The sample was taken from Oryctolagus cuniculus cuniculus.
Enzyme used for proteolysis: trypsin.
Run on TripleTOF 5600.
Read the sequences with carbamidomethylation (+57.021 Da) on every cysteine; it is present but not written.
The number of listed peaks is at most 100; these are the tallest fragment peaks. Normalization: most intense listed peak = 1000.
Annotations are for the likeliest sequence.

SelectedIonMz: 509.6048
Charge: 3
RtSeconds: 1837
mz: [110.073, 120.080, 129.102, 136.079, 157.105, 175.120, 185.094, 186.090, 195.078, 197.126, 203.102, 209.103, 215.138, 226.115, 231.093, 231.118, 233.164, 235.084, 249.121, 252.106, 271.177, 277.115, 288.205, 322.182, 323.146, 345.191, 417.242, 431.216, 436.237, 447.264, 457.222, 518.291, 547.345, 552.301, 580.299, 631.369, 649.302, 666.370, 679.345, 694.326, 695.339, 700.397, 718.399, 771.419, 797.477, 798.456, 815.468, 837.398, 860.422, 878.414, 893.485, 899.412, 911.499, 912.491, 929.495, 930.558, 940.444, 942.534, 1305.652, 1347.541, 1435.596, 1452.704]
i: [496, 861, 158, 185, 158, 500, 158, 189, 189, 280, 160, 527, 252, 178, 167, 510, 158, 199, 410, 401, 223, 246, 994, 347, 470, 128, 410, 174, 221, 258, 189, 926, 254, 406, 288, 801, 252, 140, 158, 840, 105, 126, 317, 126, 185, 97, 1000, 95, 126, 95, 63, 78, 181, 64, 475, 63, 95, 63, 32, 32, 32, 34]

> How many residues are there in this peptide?
The peptide has 13 residues.

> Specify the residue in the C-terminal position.
Arginine (R)

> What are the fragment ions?
175.12 = y1+, 288.21 = y2+, 417.24 = y3+, 518.29 = y4+, 631.37 = y5+, 718.40 = y6+, 815.47 = y7+, 929.50 = y8+, 277.12 = b2+, 271.18 = y2-NH3+, 700.40 = y6-H2O+, 911.50 = y8-H2O+, 912.49 = y8-NH3+, 694.33 = b6-H2O+, 878.41 = b8-H2O+, 249.12 = a2+, 197.13 = internal-LT-H2O, 203.10 = internal-TE-CO, 209.10 = internal-AH, 215.14 = internal-LT, 231.09 = internal-TE, 252.11 = internal-HN, 322.18 = internal-LAH, 110.07 = immonium H, 120.08 = immonium F

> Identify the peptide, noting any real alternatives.
EFLAHNPSLTEIR, 99%

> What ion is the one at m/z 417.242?
m/z 417.242, ion y3+, the last 3 residues (EIR), charge 1+.